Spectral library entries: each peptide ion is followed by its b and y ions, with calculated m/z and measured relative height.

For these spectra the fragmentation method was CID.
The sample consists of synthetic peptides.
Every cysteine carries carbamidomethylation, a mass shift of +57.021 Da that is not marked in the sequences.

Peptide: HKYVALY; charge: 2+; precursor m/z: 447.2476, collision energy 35
182.0812 41 y1
266.1612 4 b2
295.1652 17 y2
300.1686 1 b5(2+)
356.7107 100 b6(2+)
366.2024 12 y3
429.2245 10 b3
528.2929 14 b4
599.3300 23 b5
628.3341 1 y5
712.4141 51 b6
756.4291 4 y6

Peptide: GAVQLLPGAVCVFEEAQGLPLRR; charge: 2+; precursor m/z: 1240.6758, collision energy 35
469.2769 14 b5
541.3569 11 y4
582.3610 9 b6
654.4410 5 y5
658.3595 2 y11(2+)
679.4138 4 b7
707.8937 4 y12(2+)
711.4624 7 y6
736.4352 21 b8
787.9090 7 y13(2+)
807.4723 12 b9
837.4432 5 y14(2+)
839.5210 5 y7
872.9618 12 y15(2+)
901.4725 5 y16(2+)
906.5407 9 b10
910.5581 57 y8
949.9989 100 y17(2+)
1006.5410 50 y18(2+)
1039.6007 54 y9
1063.0830 21 y19(2+)
1066.5714 5 b11
1127.1123 25 y20(2+)
1153.6199 9 b22(2+)
1165.6398 7 b12
1168.6433 12 y10
1176.6465 39 y21(2+)
1212.1650 54 y22(2+)
1312.7083 5 b13
1315.7117 9 y11
1414.7802 12 y12
1441.7509 7 b14
1570.7933 14 b15
1574.8108 12 y13
1641.8304 2 b16
1673.8792 7 y14
1744.9163 4 y15
1769.8890 4 b17
1801.9377 7 y16
1898.9905 54 y17
1939.9946 9 b19

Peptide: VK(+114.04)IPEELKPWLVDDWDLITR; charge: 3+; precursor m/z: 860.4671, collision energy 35
276.1666 1 y2
341.2001 1 b5(2+)
342.2136 12 b2
389.2507 1 y3
455.2976 46 b3
502.3347 12 y4
566.7853 1 y9(2+)
617.3617 4 y5
667.8770 2 b10(2+)
681.3930 2 b5
724.4190 4 b11(2+)
764.8934 18 y12(2+)
773.9532 7 b12(2+)
803.4410 15 y6
810.4356 8 b6
828.9409 8 y13(2+)
831.4667 6 b13(2+)
885.4828 7 y14(2+)
888.9802 4 b14(2+)
918.4680 11 y7
923.5197 14 b7
950.0042 6 y15(2+)
982.0198 2 b15(2+)
1014.5255 2 y16(2+)
1033.4949 18 y8
1039.5333 3 b16(2+)
1051.6146 9 b8
1063.0519 100 y17(2+)
1096.0753 3 b17(2+)
1119.5939 45 y18(2+)
1132.5634 15 y9
1152.6173 2 b18(2+)
1203.1412 1 b19(2+)
1240.6628 1 y19(2+)
1245.6473 6 y10
1431.7267 2 y11
1528.7794 25 y12
1656.8744 1 y13

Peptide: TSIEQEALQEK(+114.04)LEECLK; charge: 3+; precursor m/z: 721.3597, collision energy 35
260.1969 1 y2
302.1711 2 b3
420.2275 6 y3
431.2137 4 b4
517.2710 8 y7(2+)
549.2701 9 y4
559.2722 5 b5
581.7922 8 y8(2+)
645.8215 7 y9(2+)
678.3127 20 y5
686.3412 6 b11(2+)
688.3148 9 b6
702.3636 17 y10(2+)
737.8821 14 y11(2+)
742.8832 3 b12(2+)
759.3519 4 b7
791.3968 17 y6
802.4034 22 y12(2+)
807.4045 4 b13(2+)
866.4327 39 y13(2+)
871.9258 2 b14(2+)
872.4360 8 b8
930.9540 100 y14(2+)
951.9411 2 b15(2+)
987.4960 88 y15(2+)
1000.4946 4 b9
1008.4832 3 b16(2+)
1031.0121 9 y16(2+)
1033.5347 2 y7
1129.5371 3 b10
1162.5773 2 y8

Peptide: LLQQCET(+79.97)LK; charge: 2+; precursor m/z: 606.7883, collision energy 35
227.1754 22 b2
260.1969 5 y2
285.6304 3 y4(2+)
355.2340 16 b3
441.2109 17 y3
483.2926 12 b4
493.7043 100 y7(2+)
550.2463 24 y8(2+)
570.2535 17 y4
643.3232 4 b5
730.2841 21 y5
772.3658 10 b6
858.3427 16 y6
953.3798 2 b7
986.4012 10 y7
1066.4639 3 b8
1099.4854 1 y8

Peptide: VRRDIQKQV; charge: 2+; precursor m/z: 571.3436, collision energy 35
256.1768 3 b2
374.2398 6 y3
384.7274 4 b6(2+)
412.2779 3 b3
448.7749 34 b7(2+)
502.2984 2 y4
512.8041 25 b8(2+)
521.8094 100 y8(2+)
527.3049 13 b4
615.3824 12 y5
640.3889 5 b5
730.4094 1 y6
768.4475 3 b6
886.5105 4 y7
896.5425 2 b7

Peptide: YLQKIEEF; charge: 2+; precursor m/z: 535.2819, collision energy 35
166.0863 22 y1
277.1547 66 b2
295.1288 14 y2
388.2211 6 b6(2+)
397.2082 3 y6(2+)
405.2133 16 b3
424.1714 5 y3
452.7424 33 b7(2+)
453.7502 13 y7(2+)
646.3923 14 b5
665.3505 28 y5
775.4349 45 b6
793.4091 100 y6
904.4775 58 b7
906.4931 5 y7

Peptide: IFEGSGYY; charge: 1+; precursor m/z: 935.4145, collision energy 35
345.1445 3 y2
390.2024 3 b3
402.1660 3 y3
447.2238 5 b4
489.1980 7 y4
534.2559 7 b5
546.2195 18 y5
591.2773 14 b6
675.2620 38 y6
754.3406 100 b7
822.3304 8 y7

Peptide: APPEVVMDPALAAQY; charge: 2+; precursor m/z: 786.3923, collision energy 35
310.1397 20 y2
381.1768 23 y3
395.1925 6 b4
452.2140 20 y4
494.2609 39 b5
565.2980 17 y5
593.3293 41 b6
724.3698 89 b7
733.3879 59 y7
839.3968 83 b8
848.4149 69 y8
979.4553 25 y9
1007.4866 42 b10
1078.5238 34 y10
1120.5707 92 b11
1177.5922 6 y11
1191.6078 100 b12
1262.6449 67 b13
1390.7035 3 b14

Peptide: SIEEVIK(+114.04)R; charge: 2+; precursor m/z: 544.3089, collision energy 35
175.1190 13 y1
201.1234 22 b2
315.2083 1 y4(2+)
330.1660 14 b3
417.2568 50 y2
444.2509 48 y6(2+)
457.2531 2 b7(2+)
459.2086 30 b4
500.7929 4 y7(2+)
530.3409 100 y3
558.2770 19 b5
629.4093 46 y4
671.3610 16 b6
758.4519 47 y5
887.4945 68 y6
913.4989 23 b7

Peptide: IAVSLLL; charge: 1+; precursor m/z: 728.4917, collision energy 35
245.1860 1 y2
371.2289 7 b4
445.3021 4 y4
484.3130 53 b5
544.3705 5 y5
597.3970 100 b6
615.4076 2 y6

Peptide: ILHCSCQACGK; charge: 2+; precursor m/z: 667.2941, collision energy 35
364.1649 16 y3
435.2020 4 y4
524.2650 4 b4
554.2101 100 y9(2+)
563.2606 2 y5
611.2970 13 b5
723.2913 3 y6
771.3276 1 b6
810.3233 16 y7
899.3862 3 b7
970.4233 34 b8
1107.4128 6 y9
1130.4540 3 b9